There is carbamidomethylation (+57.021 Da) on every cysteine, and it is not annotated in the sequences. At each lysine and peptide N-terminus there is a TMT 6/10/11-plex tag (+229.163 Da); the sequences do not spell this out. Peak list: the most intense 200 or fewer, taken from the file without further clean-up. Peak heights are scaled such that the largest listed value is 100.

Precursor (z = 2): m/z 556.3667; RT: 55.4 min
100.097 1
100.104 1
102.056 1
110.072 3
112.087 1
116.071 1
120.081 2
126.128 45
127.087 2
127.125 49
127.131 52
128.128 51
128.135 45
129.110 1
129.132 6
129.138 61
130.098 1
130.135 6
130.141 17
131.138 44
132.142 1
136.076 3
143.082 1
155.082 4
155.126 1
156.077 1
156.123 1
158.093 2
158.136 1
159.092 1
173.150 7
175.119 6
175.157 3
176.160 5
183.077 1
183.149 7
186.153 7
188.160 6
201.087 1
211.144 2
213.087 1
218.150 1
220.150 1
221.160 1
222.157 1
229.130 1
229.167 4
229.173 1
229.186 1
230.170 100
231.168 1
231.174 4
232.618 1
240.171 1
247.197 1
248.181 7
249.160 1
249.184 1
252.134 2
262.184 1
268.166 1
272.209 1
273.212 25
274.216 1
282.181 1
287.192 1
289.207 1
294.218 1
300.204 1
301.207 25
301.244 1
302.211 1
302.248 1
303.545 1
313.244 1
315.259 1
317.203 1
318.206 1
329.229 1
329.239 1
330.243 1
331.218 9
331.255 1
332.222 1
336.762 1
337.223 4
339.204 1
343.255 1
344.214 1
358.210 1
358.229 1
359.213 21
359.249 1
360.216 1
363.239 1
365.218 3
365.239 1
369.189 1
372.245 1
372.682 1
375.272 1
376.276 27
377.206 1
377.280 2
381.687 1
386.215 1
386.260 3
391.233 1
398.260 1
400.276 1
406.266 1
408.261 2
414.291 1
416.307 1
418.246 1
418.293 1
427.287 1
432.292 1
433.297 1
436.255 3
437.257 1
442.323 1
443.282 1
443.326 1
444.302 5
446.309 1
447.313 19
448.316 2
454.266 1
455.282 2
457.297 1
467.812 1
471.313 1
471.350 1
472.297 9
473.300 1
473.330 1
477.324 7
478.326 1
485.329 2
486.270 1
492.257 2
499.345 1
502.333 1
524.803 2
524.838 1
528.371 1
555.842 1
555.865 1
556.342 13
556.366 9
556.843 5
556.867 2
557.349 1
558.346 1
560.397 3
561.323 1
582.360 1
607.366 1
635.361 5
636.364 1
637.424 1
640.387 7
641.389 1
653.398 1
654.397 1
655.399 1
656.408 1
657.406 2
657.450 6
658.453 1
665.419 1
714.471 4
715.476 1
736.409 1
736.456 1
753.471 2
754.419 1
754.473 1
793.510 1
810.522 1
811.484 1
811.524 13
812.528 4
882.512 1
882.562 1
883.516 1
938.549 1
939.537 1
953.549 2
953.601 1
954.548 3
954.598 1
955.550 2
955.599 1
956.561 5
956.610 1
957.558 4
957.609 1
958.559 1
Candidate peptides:
#1 APGPIAK - almost certain, 99%
Modifications: only the fixed ones
Calculated monoisotopic mass: 1110.7167 Da
Matched intensity: 71%
Backbone bonds with an ion: 6 of 6
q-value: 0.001
Protein match: Uncharacterized protein (EMIHUDRAFT_435279, R1EQ84)
Organism: Emiliania huxleyi
Observed mass: 1110.719 Da
Residues the ladder does not order: none
What each peak is: reporter ion 126.128, reporter ion 127.125, reporter ion 127.131, reporter ion 128.128, reporter ion 128.135, reporter ion 129.132, reporter ion 129.138, reporter ion 130.135, reporter ion 130.141, reporter ion 131.138, reporter ion iso1 132.142, intact tag 230.170, intact tag iso1 231.174, internal PGP 252.134, internal GPI 268.166, a1 273.212, a1 iso1 274.216, internal PIA 282.181, b1 301.207, b1 iso1 302.211, y4++ 329.229, internal GPIA 339.204, y1-NH3 359.249, internal PGPI 365.218, y1 376.276, y1 iso1 377.280, b2 398.260, y6++ 406.266, a3 427.287, internal PGPIA 436.255, internal PGPIA iso1 437.257, y2 447.313, y2 iso1 448.316, b3 455.282, precursor++ 556.366, precursor++ iso1 556.867, y3 560.397, a5 637.424, y4 657.450, y4 iso1 658.453, b5 665.419, y5 714.471, y5 iso1 715.476, b6 736.456, y6 811.524, y6 iso1 812.528

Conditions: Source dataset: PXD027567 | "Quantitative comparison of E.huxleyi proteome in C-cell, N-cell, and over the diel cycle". The sample material stems from Emiliania huxleyi. The proteins were cleaved with trypsin. The peptide ions were fragmented by HCD; the mass spectrometer was Q Exactive HF.